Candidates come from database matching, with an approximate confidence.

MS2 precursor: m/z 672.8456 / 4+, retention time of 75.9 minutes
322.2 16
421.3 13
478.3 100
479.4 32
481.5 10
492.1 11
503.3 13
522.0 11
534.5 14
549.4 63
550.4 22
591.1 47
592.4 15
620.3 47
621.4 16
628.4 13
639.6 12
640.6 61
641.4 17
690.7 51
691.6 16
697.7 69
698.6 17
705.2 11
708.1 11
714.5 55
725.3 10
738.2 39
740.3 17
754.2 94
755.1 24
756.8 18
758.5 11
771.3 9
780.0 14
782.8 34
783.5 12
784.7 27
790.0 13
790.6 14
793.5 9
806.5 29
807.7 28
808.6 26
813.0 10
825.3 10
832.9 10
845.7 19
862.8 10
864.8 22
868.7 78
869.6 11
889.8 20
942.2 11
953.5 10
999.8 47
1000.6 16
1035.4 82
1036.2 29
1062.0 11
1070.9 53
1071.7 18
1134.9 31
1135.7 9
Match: HRPLAFDTELVNIGGDFDAAAGVFR
Estimated confidence: 99%
Close rivals: none found
Modifications: none
Chemical formula: C121H182N34O36
Calculated mass: 2687.3456 Da
Intensity explained: 66%
Cleavages seen: 14 of 24
Order not shown by the fragments: H1-E9, G15-D16, F24-R25
What each peak is: y2 at 322.2 | y3 at 421.3 | y4 at 478.3 | y4 isotope at 479.4 | b9 2+ at 534.5 | y5 at 549.4 | y5 isotope at 550.4 | b10 2+ at 591.1 | y6 at 620.3 | y6 isotope at 621.4 | b11 2+ at 640.6 | b19 3+ at 690.7 | b12 2+ at 697.7 | b20 3+ at 714.5 | b21 3+ at 738.2 | b13 2+ at 754.2 | b14 2+ at 782.8 | y8 at 806.5 | b16 2+ at 868.7 | b17 2+ at 942.2 | y9 at 953.5 | b18 2+ at 999.8 | b19 2+ at 1035.4 | b20 2+ at 1070.9 | b22 2+ at 1134.9

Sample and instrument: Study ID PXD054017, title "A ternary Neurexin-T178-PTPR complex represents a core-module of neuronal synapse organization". Species listed for the study: Mus musculus and Rattus norvegicus. Sample conditions: material: brain membrane fraction; treatment: affinity purification with anti-NRX1-3; method: Orbitrap Elite, CID top10. Proteolysis: trypsin. Ion dissociation was performed by CID. Fragments were measured at unit resolution, so match them within 0.5 m/z.